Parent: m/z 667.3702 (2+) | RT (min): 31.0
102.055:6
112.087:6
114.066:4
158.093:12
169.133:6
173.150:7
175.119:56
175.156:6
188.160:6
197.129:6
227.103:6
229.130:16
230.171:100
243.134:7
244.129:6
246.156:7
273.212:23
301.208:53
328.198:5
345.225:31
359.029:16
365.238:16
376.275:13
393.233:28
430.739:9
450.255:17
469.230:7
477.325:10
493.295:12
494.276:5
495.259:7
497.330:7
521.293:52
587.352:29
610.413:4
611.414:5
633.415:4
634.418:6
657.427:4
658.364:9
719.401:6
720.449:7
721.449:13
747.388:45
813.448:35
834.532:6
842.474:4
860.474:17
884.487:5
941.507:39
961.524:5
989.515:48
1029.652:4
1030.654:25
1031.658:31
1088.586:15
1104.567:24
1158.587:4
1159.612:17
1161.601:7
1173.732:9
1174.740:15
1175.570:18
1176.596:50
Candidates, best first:
1. [TMT6plex]-YGAPELEVAR | firm
PTMs: a TMT 6/10/11-plex tag on the N-terminus
Molecular formula: C57[13C]4H97N14[15N]O18
Monoisotopic mass: 1332.7241 Da
Error: +1.3 ppm
Backbone bonds with an ion: 8 of 9
Taxon: Mus musculus
Order not shown by the fragments: P4-E5
Assigned peaks: 230.171 intact tag | 175.119 y1 | 521.293 b3 | 989.515 b7 | 747.388 b5 | 941.507 y9 | 813.448 y7 | 345.225 y3 | 587.352 y5 | 393.233 b1 | 450.255 b2 | 860.474 b6 | 1159.612 b9 | 229.130 y2-NH3 | 365.238 a1 | 1088.586 b8 | 493.295 a3 | 158.093 y1-NH3 | 658.364 prec-H2O^2+ | 469.230 internal PELE | 246.156 y2 | 243.134 internal EL | 102.055 imm E | 227.103 internal PE | 112.087 imm R-NH3 | 328.198 y3-NH3 | 884.487 y8 | 961.524 a7

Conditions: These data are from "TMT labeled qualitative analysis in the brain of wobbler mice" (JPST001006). This sample is of Mus musculus origin. The sample: material: brain; tmt mix: wobbler and wild type; fraction: 5. The peptides come from proteins digested with trypsin. The mass spectrometer was Q Exactive.